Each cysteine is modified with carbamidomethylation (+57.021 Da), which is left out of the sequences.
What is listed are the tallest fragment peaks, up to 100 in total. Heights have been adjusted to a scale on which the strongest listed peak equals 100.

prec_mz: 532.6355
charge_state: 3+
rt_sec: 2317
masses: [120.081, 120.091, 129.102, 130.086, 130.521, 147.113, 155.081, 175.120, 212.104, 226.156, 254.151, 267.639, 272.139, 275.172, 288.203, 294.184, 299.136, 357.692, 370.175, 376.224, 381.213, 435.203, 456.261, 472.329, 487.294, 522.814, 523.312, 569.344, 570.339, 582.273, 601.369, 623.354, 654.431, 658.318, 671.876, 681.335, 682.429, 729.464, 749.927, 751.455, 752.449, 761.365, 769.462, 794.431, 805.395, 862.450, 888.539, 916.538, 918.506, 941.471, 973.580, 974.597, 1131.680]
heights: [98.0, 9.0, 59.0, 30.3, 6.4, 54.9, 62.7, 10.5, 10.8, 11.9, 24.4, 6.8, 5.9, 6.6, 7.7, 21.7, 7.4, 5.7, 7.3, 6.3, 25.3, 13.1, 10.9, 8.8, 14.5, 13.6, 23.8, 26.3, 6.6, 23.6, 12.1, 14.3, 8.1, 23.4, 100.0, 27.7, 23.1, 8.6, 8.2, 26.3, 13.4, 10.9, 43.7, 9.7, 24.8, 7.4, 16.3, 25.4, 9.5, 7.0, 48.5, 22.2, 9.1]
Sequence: PGVPNSAPFKEALLR
How sure: 0.99
Close rivals: none
Chemical formula: C73H118N20O20
Theoretical neutral mass: 1594.8831 Da
Precursor error: +1.0 ppm
Intensity explained: 41%
Bond coverage: 11 of 14
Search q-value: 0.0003
Observed mass: 1594.885 Da
Order taken from the database: N5-S6, P8-F9, A12-L13
Peak labels: 120.081: imm F, 155.081: b2, 175.120: y1, 226.156: a3, 254.151: b3, 288.203: y2, 299.136: internal PNS, 370.175: internal PNSA, 472.329: y4, 487.294: y8^2+, 522.814: y9^2+, 601.369: y5, 623.354: y11^2+, 671.876: y12^2+, 729.464: y6, 749.927: y14^2+, 973.580: y8

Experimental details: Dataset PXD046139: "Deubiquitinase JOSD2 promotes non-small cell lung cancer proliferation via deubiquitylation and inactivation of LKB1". Sample from Homo sapiens. Experimental condition: material: cell lysate affinity pull-down. Enzymatic digestion was performed using trypsin. Acquisition details: instrument Q Exactive Plus, fragmentation HCD.